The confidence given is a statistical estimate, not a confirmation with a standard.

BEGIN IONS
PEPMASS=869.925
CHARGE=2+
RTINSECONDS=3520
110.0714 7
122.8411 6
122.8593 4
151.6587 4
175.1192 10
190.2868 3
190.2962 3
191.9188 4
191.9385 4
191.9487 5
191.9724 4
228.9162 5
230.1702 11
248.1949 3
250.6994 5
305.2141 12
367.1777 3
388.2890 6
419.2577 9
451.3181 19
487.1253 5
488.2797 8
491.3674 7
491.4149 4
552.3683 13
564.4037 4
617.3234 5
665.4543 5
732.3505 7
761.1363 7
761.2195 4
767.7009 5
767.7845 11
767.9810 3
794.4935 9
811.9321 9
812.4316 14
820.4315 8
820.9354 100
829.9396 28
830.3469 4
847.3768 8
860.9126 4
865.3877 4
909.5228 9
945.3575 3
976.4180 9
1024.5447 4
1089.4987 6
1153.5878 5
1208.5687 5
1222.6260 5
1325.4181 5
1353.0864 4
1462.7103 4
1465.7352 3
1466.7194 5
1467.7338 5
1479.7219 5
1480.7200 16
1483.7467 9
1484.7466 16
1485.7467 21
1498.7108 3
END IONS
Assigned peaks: y1 (451.32), y2 (552.37), y3 (665.45), y4 (794.49), y5 (909.52), y6 (1024.54), y7 (1153.59), b1 (419.26), b5 (945.36), y8-H3PO4 (1222.63), b2-H3PO4 (488.28), b3-H3PO4 (617.32), b4-H3PO4 (732.35), b5-H3PO4 (847.38), b6-H3PO4 (976.42), b7-H3PO4 (1089.50), precursor-H3PO4++ (820.94), precursor-H2O++ (860.91), intact tag (305.21)
Likeliest peptide: (tmtpro)-NS(ph)EDDELTK(tmtpro)
Confidence in the match: 99%
Modified residues: a TMTpro tag on the N-terminus, phosphorylation on S2 and a TMTpro tag on K9 | Explained intensity: 44% | Cleavages seen: 8 of 8 | Organism: Mus musculus | Precursor neutral mass: 1737.835 Da | Order taken from the database: none

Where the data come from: Material from Mus musculus was analysed. Sample conditions: material: whole brain; time: postnatal day 21; extract: phosphopeptide immunoaffinity enrichment. For digestion, trypsin was used. Data were collected with HCD fragmentation on Orbitrap Fusion.